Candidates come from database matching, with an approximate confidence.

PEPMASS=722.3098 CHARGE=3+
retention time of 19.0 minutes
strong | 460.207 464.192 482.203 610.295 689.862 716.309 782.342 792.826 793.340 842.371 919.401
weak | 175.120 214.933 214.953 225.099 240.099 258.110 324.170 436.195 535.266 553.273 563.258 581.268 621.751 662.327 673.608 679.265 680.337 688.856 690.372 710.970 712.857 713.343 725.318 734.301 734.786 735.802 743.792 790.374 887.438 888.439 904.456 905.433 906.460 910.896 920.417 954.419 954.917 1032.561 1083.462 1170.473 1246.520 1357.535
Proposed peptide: EQSHVVQDC(cam)YHGDGQSYR
Certainty: very high
Next best: none in contention
Mods: carbamidomethylation on C9; Molecular formula: C89H129N29O33S; Mass error: +2.2 ppm; Cleavages seen: 14 of 17; Species: Homo sapiens; Precursor neutral mass: 2163.908 Da
Peak assignments: 175.12 (y1), 553.27 (y4), 610.30 (y5), 725.32 (y6), 782.34 (y7), 919.40 (y8), 460.21 (y8 2+), 621.75 (y10 2+), 1357.54 (y11), 679.27 (y11 2+), 792.83 (y13 2+), 842.37 (y14 2+), 910.90 (y15 2+), 954.42 (y16 2+), 258.11 (b2), 482.20 (b4), 581.27 (b5), 680.34 (b6), 1083.46 (b9), 1246.52 (b10), 535.27 (y4-H2O), 734.30 (y12-H2O 2+), 734.79 (y12-NH3 2+), 240.10 (b2-H2O), 464.19 (b4-H2O), 563.26 (b5-H2O), 662.33 (b6-H2O), 790.37 (b7-H2O), 716.31 (precursor-H2O 3+), 225.10 (int(SH)), 324.17 (int(SHV)), 954.92 (y16 2+ iso1)

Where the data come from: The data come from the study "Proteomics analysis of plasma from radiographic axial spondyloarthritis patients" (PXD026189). Species sampled: Homo sapiens. Sample details: material: depleted plasma; treatment: adalimumab; clinical group: axial spondyloarthritis, responder. Protease for the digest: trypsin. Instrument = Q Exactive HF.